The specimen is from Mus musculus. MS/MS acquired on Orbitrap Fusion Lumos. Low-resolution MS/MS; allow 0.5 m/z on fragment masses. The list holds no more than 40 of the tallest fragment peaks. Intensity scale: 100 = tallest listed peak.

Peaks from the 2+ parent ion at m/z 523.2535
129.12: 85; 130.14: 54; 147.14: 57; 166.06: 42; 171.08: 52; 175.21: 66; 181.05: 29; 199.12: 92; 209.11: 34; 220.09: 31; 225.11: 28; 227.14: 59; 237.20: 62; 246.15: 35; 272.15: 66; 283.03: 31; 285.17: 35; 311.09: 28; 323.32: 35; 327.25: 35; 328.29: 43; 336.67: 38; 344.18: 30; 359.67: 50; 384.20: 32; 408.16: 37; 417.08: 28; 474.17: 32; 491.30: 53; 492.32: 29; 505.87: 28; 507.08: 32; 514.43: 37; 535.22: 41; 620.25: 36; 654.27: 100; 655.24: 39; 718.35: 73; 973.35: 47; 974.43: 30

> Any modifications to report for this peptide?
Yes, the peptide carries oxidation on M8.

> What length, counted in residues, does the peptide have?
Number of residues: 9.

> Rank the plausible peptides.
TPEPNVNM(+15.99)K
Probability correct: 0.99
Not ruled out: none close

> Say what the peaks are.
y1-H2O at 129.12, y1 at 147.14, a2 at 171.08, b2-H2O at 181.05, b2 at 199.12, y5^2 or b3-NH3 at 311.09, b3 at 328.29, y6^2 at 359.67, y3 at 408.16, precursor-H2O^2 at 514.43, y6 at 718.35

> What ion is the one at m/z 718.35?
The ion y6 accounts for m/z 718.35: the last 6 residues (PNVNMK), charge 1+.

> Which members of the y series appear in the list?
y1, y3 and y6.

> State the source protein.
Elongator complex protein 4 (Elp4, Q9ER73), residues 149 to 157.